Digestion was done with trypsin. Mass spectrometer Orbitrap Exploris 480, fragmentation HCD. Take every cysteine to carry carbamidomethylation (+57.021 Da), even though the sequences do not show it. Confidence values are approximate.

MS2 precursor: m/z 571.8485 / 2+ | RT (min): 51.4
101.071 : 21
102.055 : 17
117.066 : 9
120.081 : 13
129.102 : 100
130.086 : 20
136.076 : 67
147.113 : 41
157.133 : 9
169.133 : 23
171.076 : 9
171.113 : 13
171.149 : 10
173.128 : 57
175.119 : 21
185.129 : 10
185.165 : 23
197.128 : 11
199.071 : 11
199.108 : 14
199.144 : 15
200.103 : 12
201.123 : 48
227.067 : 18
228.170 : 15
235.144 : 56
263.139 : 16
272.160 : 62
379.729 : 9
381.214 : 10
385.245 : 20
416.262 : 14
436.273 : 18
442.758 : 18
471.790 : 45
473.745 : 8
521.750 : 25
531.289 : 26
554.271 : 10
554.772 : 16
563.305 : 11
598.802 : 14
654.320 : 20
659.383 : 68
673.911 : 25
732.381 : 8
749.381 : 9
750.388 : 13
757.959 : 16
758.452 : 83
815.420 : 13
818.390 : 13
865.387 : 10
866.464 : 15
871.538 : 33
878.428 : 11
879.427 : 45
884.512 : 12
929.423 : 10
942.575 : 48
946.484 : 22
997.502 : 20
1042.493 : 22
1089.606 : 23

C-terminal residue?
Arginine, symbol R.

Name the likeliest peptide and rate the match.
SLALVKDQLR
Confidence in the match: confident
Alternatives: none found

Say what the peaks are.
immonium Q 101.071, a2+ 173.128, y1+ 175.119, b2+ 201.123, b3+ 272.160, y6++ 379.729, b4+ 385.245, y3+ 416.262, y7++ 436.273, y8++ 471.790, y4+ 531.289, y5+ 659.383, y6+ 758.452, y7+ 871.538, y8+ 942.575

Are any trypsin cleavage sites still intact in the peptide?
The chain stayed uncut after K6, which makes 1.

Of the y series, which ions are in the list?
y1, y3, y4, y5, y6, y7 and y8.

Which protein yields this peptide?
Peptidylprolyl isomerase (DWX27_04350, A0AAQ0LQM7, Bacteroides intestinalis), residues 569 to 578.

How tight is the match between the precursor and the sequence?
That is an error of +0.5 ppm, since the calculated m/z is 571.8482.